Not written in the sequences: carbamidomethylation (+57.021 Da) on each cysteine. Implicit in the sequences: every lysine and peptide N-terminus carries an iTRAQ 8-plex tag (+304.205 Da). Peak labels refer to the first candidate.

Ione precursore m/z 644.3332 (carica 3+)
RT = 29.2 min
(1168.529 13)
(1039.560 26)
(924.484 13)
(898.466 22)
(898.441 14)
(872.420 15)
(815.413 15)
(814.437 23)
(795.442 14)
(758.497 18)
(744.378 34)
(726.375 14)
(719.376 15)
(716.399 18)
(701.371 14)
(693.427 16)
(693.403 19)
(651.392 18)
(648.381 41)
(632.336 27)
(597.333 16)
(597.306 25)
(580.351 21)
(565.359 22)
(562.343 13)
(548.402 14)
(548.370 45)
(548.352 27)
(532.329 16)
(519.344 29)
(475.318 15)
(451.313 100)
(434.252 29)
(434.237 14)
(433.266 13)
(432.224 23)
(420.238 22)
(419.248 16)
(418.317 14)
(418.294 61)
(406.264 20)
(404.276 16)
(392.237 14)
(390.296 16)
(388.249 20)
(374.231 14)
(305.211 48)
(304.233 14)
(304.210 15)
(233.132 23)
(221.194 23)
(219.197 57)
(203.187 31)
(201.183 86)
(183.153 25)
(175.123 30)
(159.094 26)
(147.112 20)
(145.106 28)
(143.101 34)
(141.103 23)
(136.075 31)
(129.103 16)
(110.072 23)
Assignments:
* 432.224 = y3
* 632.336 = y5
* 719.376 = y6
* 418.294 = b1
* 565.359 = b2
* 693.427 = b3
* 701.371 = y6-H2O
* 815.413 = y7-H2O
* 390.296 = a1
* 305.211 = cleaved tag
Rank 1: IFQFNGSNSSIQER
Confidence: strong
Close rivals: none
Molecular formula: C77[13C]7H131N24[15N]O27
Mass error: -3.8 ppm
Residues whose order the peaks leave open: F4-N8, S10-I11, Q12-R14

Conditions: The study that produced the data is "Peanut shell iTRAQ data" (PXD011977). This one is from Arachis hypogaea. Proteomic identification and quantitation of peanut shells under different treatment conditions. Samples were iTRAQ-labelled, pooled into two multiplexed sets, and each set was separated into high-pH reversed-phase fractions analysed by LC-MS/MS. Experimental condition: run type: fraction series; material: shell; extract: high-pH reversed-phase peptide fraction; itraq channels: mixed treatment conditions. Proteolytic enzyme: trypsin. What were the spectra measured on? TripleTOF 5600.